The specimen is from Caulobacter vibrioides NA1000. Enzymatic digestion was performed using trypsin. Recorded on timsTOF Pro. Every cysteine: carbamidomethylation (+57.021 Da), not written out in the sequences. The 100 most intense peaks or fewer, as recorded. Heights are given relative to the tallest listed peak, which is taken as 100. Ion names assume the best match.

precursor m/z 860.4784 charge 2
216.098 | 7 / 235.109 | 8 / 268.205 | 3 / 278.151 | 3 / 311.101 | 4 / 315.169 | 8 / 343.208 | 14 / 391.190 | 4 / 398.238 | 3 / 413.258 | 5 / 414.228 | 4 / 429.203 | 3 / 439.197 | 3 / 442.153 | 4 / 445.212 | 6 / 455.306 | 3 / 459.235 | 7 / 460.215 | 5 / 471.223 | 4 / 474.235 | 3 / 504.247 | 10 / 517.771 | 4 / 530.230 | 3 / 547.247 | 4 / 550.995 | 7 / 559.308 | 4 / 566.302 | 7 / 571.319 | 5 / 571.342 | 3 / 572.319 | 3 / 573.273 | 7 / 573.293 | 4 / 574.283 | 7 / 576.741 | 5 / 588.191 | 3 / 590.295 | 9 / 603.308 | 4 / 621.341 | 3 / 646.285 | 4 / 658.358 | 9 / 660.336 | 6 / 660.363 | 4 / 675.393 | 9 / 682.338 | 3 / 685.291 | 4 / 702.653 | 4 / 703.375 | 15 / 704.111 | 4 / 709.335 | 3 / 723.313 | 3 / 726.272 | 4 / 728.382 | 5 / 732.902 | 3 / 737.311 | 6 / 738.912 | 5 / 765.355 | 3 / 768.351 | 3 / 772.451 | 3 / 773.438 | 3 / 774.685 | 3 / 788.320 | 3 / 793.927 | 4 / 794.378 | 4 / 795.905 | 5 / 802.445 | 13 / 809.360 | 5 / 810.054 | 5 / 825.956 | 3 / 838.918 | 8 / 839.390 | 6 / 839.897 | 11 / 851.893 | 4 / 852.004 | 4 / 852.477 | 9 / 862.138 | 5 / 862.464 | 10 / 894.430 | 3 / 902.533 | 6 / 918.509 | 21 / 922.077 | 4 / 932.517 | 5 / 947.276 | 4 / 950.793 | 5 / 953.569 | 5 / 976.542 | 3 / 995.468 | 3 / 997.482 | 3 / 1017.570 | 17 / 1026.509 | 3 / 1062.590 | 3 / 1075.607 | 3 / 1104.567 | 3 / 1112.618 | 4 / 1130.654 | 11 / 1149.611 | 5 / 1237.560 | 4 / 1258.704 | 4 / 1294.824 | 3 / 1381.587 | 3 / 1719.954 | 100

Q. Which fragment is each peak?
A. 918.509 y8 | 1017.570 y9 | 703.375 b6 | 343.208 y3 | 802.445 b7 | 1130.654 y10 | 504.247 internal-DFQI | 590.295 b5 | 658.358 y6 | 315.169 b3 | 573.273 b5-NH3 | 566.302 b10-H2O++ | 445.212 b4-NH3 | 571.319 y5 | 1149.611 b10 | 1258.704 y11 | 621.341 y11-NH3++ | 1062.590 b9 | 572.319 y5 isotope

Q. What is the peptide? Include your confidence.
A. AKDFQIVFISIDPAR
Confidence: 99%

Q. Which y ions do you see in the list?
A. y3, y5, y6, y8, y9, y10 and y11.

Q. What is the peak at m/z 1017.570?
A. Assignment for m/z 1017.570: y9, i.e. the last 9 residues (VFISIDPAR), charge 1+.

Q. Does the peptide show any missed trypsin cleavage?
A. Missed sites: 1, after K2.